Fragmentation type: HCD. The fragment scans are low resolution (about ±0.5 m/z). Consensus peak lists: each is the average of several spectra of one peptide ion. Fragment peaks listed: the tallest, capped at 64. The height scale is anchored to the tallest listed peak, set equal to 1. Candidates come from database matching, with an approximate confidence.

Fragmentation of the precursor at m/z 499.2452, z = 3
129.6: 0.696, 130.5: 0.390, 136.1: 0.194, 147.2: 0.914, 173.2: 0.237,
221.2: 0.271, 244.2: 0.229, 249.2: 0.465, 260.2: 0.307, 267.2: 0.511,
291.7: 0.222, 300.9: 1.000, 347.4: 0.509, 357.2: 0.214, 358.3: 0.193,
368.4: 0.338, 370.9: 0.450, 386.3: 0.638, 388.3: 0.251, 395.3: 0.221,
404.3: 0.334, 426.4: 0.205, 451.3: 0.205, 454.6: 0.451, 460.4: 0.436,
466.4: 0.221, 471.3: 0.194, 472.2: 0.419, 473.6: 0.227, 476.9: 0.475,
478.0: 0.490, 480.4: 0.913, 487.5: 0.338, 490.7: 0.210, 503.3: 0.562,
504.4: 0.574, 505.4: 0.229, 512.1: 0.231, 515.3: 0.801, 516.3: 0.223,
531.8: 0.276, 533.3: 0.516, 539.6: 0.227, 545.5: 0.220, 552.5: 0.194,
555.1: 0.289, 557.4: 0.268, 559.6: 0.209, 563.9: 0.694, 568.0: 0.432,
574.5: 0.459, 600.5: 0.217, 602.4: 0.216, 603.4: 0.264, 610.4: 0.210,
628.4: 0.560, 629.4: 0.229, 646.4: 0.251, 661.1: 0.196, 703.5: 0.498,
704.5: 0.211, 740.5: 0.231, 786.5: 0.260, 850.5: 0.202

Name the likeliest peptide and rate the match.
EHHEIM(ox)ENLSIK, confident

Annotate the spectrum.
y1 (147.2), y2 (260.2), y3 (347.4), y4 (460.4), y5 (574.5), y6 (703.5), y7 (850.5), b2 (267.2), b3 (404.3), b4 (533.3), b5 (646.4), y5-NH3 (557.4), b2-H2O (249.2), b3-H2O (386.3), b5-H2O (628.4), b6-H2O^2 (388.3), b5-H2O+i (629.4), y6+i (704.5)

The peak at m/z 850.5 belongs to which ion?
The m/z 850.5 peak is y7, meaning the last 7 residues (MENLSIK), charge 1+.

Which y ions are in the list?
y1, y2, y3, y4, y5, y6 and y7.

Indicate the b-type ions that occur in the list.
b2, b3, b4 and b5.